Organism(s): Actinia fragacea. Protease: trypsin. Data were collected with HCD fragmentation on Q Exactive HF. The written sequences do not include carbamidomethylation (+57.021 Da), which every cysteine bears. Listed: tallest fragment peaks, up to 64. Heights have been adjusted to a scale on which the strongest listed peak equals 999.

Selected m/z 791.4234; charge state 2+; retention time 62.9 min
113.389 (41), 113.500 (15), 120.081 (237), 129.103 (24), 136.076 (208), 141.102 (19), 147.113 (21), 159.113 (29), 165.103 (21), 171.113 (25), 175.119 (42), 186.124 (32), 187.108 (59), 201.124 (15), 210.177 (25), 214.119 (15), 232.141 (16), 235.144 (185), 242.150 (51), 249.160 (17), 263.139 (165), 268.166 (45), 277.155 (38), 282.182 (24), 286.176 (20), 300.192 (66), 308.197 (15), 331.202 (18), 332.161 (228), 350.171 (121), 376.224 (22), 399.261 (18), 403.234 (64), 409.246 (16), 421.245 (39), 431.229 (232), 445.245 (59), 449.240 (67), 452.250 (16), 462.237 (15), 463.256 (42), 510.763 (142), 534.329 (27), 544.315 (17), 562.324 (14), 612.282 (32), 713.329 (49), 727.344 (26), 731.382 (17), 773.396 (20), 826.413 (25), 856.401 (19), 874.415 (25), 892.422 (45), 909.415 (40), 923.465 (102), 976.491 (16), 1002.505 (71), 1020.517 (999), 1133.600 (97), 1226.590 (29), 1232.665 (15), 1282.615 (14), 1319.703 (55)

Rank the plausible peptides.
YVSVIPPLTCGTFK
Estimated confidence: 99%
Could also be: none found

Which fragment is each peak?
147.113 → y1 +K
452.250 → y4 +GTF
612.282 → y5 +C
713.329 → y6 +T
826.413 → y7 +L
923.465 → y8 +P
462.237 → y8^2
1020.517 → y9 +P
510.763 → y9^2
1133.600 → y10 +I
1232.665 → y11 +V
1319.703 → y12 +S
263.139 → b2 +YV
350.171 → b3 +S
449.240 → b4 +V
562.324 → b5 +I
129.103 → y1-H2O
277.155 → y2-NH3
1002.505 → y9-H2O
332.161 → b3-H2O
431.229 → b4-H2O
544.315 → b5-H2O
235.144 → a2
421.245 → a4
534.329 → a5
159.113 → internal VS-CO
187.108 → internal VS
268.166 → internal VSV-H2O
282.182 → internal SVI-H2O
286.176 → internal VSV
300.192 → internal SVI
308.197 → internal IPP
399.261 → internal VSVI
409.246 → internal PPLT
120.081 → imm. F
136.076 → imm. Y

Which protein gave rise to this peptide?
Uncharacterized protein LOC116299931 (LOC116299931, A0A6P8IB86, Actinia tenebrosa), residues 149 to 162.

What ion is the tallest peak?
m/z 1020.517 = y9; the last 9 residues (PPLTCGTFK), charge 1+.

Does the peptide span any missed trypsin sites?
Zero.